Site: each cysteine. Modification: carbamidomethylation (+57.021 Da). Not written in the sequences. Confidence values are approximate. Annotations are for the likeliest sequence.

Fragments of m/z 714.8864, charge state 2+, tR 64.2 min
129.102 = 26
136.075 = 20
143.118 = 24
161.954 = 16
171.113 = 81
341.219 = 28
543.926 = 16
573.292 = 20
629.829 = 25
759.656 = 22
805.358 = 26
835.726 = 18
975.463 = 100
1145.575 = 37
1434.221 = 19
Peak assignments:
- y(8), 975.46
- b(2), 171.11
- y(10), 1145.58
- b(4), 341.22
- y(6), 805.36
- y(1)-H2O, 129.10
- y(11)++, 629.83
- a(2), 143.12
- y(10)++, 573.29
Potential peptides:
* AVIGIGIEEEDRK - 0.90
Modifications: none | Molecular formula: C61H105N17O22 | Calculated mass: 1427.7620 Da | Precursor error: -2.6 ppm | Explained intensity: 77% | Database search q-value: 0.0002 | Protein match: Pre-mRNA-processing factor 6 (Prpf6, Q91YR7) | Residues: 528-540

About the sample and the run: Sample species: Mus musculus. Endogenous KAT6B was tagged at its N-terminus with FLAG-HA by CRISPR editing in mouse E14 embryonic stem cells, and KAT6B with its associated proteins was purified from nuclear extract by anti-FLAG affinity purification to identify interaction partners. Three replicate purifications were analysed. Proteins were cut into peptides with trypsin. Data were collected with HCD fragmentation on Orbitrap Fusion Lumos.